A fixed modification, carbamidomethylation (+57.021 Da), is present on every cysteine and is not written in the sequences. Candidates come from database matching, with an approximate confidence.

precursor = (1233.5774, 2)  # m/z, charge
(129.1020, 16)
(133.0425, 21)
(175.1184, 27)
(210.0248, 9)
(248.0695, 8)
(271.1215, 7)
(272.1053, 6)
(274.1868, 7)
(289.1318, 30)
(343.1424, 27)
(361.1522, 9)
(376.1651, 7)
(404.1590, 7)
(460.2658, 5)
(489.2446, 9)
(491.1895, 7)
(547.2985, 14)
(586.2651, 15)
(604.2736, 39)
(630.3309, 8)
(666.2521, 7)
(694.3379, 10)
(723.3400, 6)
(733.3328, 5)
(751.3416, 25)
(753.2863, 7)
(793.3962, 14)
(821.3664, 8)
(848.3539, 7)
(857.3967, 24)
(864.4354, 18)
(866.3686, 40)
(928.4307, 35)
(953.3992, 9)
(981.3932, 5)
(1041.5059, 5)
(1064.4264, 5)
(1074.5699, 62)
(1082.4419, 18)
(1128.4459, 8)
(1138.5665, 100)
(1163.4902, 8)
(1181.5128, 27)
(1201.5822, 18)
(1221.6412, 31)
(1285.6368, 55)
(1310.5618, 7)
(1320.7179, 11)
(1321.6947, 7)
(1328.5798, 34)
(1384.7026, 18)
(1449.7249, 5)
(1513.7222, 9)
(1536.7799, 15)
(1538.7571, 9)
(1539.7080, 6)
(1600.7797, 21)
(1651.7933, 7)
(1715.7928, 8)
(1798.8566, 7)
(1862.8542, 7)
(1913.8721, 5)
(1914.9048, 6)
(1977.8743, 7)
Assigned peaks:
| m/z | ion |
|---|---|
| 133.04 | immonium C(cam) |
| 175.12 | y1 |
| 248.07 | int(SC) |
| 274.19 | y2 |
| 289.13 | int(CK) |
| 343.14 | b3-H2O |
| 361.15 | b3 |
| 376.17 | int(SCK) |
| 404.16 | int(CKD) |
| 460.27 | y3 |
| 489.24 | b4 |
| 491.19 | int(SCKD) |
| 547.30 | y4 |
| 586.27 | b5-H2O |
| 604.27 | b5 |
| 630.33 | y5-CH4SO |
| 694.34 | y5 |
| 733.33 | b6-H2O |
| 751.34 | b6 |
| 793.40 | y6-CH4SO |
| 848.35 | b7-H2O |
| 857.40 | y6 |
| 864.44 | y7-CH4SO |
| 866.37 | b7 |
| 928.43 | y7 |
| 953.40 | b8 |
| 1041.51 | y8 |
| 1064.43 | b9-H2O |
| 1074.57 | y9-CH4SO |
| 1082.44 | b9 |
| 1138.57 | y9 |
| 1163.49 | b10-H2O |
| 1181.51 | b10 |
| 1221.64 | y10-CH4SO |
| 1285.64 | y10 |
| 1310.56 | b11-H2O |
| 1328.58 | b11 |
| 1384.70 | y11 |
| 1536.78 | y13-CH4SO |
| 1600.78 | y13 |
| 1715.79 | y14 |
| 1862.85 | y15 |
Assignment: LSCKDFDSEVFPIAYM[Oxidation]SWVR (confidence 99%)
Elemental formula: C112H164N26O33S2
Monoisotopic mass: 2465.1396 Da
Precursor mass error: +0.3 ppm
Share of listed intensity explained: 83%
Bonds covered: 17 of 19
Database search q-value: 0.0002
Taxon: Mus musculus
Residues the ladder does not order: L1-C3

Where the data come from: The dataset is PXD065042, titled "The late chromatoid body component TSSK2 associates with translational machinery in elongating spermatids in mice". Taxon: Mus musculus. Sample conditions: strain: C57BL/6; material: testis lysate; treatment: anti-TSSK2 immunoprecipitation; extract: co-immunoprecipitation on Protein G beads. Digest: trypsin. Precursors were fragmented using HCD; instrument: Q Exactive HF.